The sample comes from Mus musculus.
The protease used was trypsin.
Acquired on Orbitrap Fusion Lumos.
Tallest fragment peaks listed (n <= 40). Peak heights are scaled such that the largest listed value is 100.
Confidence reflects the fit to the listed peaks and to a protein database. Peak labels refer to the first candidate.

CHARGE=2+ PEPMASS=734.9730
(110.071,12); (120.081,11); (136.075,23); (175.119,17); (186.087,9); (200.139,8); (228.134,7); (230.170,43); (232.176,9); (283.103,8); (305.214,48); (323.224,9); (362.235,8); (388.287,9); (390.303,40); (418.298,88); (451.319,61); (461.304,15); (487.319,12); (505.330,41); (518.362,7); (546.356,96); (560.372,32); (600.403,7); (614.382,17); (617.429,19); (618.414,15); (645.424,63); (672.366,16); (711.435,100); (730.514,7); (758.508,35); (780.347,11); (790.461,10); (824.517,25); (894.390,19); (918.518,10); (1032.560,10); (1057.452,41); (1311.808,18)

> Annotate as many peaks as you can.
y_1	451.319
y_2	614.382
y_3	711.435
y_4	824.517
b_1	418.298
b_2	546.356
b_3	645.424
b_4	758.508
a_1	390.303
a_2	518.362
a_3	617.429
a_4	730.514
int(QV-CO)	200.139
int(QV)	228.134
imm Y	136.075
tag ion	305.214

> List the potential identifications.
* (tmtpro)-IQVLPYK(tmtpro), 99%
Looks chimeric with: (tmtpro)-LSLDGQNIYNAC(cam)C(cam)TLR (3+), giving y_1 175.119, b_2 505.330, b_3 618.414, y_6 780.347, b_5 790.461, y_7 894.390, b_6 918.518, b_7 1032.560, y_8 1057.452